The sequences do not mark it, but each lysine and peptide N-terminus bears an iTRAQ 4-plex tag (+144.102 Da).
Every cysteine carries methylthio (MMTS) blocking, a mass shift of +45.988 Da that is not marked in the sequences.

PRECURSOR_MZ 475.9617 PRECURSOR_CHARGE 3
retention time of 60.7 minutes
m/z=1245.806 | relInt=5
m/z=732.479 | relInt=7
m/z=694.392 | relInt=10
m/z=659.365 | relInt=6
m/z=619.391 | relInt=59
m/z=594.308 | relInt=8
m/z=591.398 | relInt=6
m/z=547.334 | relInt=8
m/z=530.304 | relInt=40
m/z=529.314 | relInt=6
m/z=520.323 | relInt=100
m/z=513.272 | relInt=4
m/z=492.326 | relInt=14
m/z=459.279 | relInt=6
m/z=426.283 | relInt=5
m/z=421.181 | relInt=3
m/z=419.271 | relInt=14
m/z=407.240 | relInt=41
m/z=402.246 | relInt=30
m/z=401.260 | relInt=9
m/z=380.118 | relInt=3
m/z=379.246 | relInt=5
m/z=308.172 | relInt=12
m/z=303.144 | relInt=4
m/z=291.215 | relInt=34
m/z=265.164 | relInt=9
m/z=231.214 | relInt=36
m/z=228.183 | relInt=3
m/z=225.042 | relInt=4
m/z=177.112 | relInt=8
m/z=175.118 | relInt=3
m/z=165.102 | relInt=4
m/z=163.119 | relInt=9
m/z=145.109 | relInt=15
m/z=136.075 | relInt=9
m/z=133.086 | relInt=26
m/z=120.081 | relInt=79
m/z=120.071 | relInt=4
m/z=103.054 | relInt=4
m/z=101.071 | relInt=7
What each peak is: 291.215 is y1 +K; 419.271 is y2 +Q; 547.334 is y3 +Q; 694.392 is y4 +F; 308.172 is b1 +Y; 407.240 is b2 +V; 520.323 is b3 +L; 619.391 is b4 +V; 732.479 is b5 +L; 401.260 is y2-H2O; 402.246 is y2-NH3; 530.304 is y3-NH3; 379.246 is a2; 492.326 is a3; 591.398 is a4; 101.071 is imm. Q; 120.081 is imm. F; 136.075 is imm. Y; 145.109 is cleaved tag
Suggested sequence: YVLVLFQQK, confident
PTMs: only the fixed ones | Calculated mass: 1424.8635 Da | Intensity explained: 76% | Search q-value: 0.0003 | Order taken from the database: none

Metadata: The study covers Triticum aestivum and Triticum turgidum subsp. durum. Conditions of this sample: material: wholemeal flour (grain); extract: total extractable protein (50% 1-propanol, Tris-HCl, DTT), tryptic peptides; itraq mix: control cultivar (114, 116) and ATI-silenced line (115, 117). Digestion protease: trypsin. The mass spectrometer used for acquisition was Q Exactive HF.